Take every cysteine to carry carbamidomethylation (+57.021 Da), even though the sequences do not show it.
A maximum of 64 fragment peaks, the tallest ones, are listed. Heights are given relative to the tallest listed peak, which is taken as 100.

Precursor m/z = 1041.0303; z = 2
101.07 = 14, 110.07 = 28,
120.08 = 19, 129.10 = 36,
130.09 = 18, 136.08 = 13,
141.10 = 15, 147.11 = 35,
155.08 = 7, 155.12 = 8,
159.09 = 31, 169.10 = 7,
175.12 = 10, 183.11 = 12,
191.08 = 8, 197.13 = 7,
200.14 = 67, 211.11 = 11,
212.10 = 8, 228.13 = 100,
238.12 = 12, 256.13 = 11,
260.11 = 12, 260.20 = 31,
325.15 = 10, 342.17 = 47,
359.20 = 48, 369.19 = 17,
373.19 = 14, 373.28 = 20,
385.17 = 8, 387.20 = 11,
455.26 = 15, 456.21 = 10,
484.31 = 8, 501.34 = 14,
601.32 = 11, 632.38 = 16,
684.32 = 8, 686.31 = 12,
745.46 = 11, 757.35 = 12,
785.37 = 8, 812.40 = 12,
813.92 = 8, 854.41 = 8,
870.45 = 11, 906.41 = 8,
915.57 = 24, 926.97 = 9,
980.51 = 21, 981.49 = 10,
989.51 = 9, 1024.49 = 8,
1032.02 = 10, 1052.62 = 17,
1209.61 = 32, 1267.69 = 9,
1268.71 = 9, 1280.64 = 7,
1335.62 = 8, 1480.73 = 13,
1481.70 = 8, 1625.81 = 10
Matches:
1. NLNLNDESQ[Deamidated]HGLLMQLLK (tentative)
2. NLNLNDESQHGLLMQLLK isolated at M+1 (doubtful)
Protein's organism: Homo sapiens
Peak labels (first sequence):
101.07 = 14 (imm(Q)), 110.07 = 28 (imm(H)),
120.08 = 19 (none), 129.10 = 36 (y1-H2O),
130.09 = 18 (y1-NH3), 136.08 = 13 (none),
141.10 = 15 (none), 147.11 = 35 (y1),
155.08 = 7 (none), 155.12 = 8 (none),
159.09 = 31 (none), 169.10 = 7 (none),
175.12 = 10 (none), 183.11 = 12 (none),
191.08 = 8 (none), 197.13 = 7 (none),
200.14 = 67 (a2), 211.11 = 11 (b2-NH3),
212.10 = 8 (none), 228.13 = 100 (b2),
238.12 = 12 (none), 256.13 = 11 (none),
260.11 = 12 (int MQ), 260.20 = 31 (y2),
325.15 = 10 (b3-NH3), 342.17 = 47 (b3),
359.20 = 48 (none), 369.19 = 17 (none),
373.19 = 14 (int LMQ), 373.28 = 20 (y3),
385.17 = 8 (none), 387.20 = 11 (none),
455.26 = 15 (b4), 456.21 = 10 (none),
484.31 = 8 (y4-NH3), 501.34 = 14 (y4),
601.32 = 11 (none), 632.38 = 16 (y5),
684.32 = 8 (b6), 686.31 = 12 (none),
745.46 = 11 (y6), 757.35 = 12 (none),
785.37 = 8 (none), 812.40 = 12 (none),
813.92 = 8 (y14++), 854.41 = 8 (none),
870.45 = 11 (y15++), 906.41 = 8 (none),
915.57 = 24 (y8), 926.97 = 9 (none),
980.51 = 21 (none), 981.49 = 10 (none),
989.51 = 9 (none), 1024.49 = 8 (none),
1032.02 = 10 (prec-H2O++), 1052.62 = 17 (y9),
1209.61 = 32 (none), 1267.69 = 9 (none),
1268.71 = 9 (y11), 1280.64 = 7 (none),
1335.62 = 8 (none), 1480.73 = 13 (none),
1481.70 = 8 (none), 1625.81 = 10 (none)

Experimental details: In terms of species, the sample is from Homo sapiens. Recorded for this sample: run type: fraction series; strain: HCCLM3; material: cells; health: hepatocellular carcinoma; method: Q Exactive, data-dependent LC-MS/MS. Acquired with HCD fragmentation.